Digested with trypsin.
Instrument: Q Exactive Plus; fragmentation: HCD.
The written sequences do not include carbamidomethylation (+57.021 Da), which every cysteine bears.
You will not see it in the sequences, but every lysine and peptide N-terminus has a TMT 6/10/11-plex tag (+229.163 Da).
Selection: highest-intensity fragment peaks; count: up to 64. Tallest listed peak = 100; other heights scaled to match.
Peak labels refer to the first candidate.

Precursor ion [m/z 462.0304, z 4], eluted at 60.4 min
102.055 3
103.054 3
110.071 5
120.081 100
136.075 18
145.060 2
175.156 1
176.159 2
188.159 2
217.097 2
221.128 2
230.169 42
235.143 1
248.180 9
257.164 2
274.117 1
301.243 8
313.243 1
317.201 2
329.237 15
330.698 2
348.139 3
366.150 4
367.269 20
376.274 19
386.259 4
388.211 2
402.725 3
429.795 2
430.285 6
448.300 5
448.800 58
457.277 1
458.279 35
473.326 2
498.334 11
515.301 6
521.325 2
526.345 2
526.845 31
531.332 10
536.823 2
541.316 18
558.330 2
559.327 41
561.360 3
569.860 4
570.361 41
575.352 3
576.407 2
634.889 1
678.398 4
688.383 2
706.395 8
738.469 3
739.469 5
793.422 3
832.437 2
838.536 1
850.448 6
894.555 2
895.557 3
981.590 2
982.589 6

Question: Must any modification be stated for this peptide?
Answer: No, nothing to report.

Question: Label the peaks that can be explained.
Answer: {"102.055": "imm E", "120.081": "imm F", "136.075": "imm Y", "145.060": "int(SG)", "230.169": "whole tag", "301.243": "a1", "329.237": "b1", "367.269": "y2(2+)", "376.274": "y1", "430.285": "a2", "448.800": "y3(2+)", "458.279": "b2", "498.334": "y4(2+)", "521.325": "int(YK)", "526.845": "y5(2+)", "531.332": "a3", "541.316": "b3-18", "559.327": "b3", "561.360": "y6-18(2+)", "570.361": "y6(2+)", "634.889": "y7-18(2+)", "678.398": "a4", "688.383": "b4-18", "706.395": "b4", "793.422": "b5", "832.437": "b6-18", "850.448": "b6"}

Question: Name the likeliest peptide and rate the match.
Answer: VETFSGVYKK (confidence 0.99)

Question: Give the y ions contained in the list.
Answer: y1, y2, y3, y4, y5 and y6.

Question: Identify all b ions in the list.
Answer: b1, b2, b3, b4, b5 and b6.

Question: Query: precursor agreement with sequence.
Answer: Taking 462.0327 as the calculated m/z, the error equals -4.9 ppm.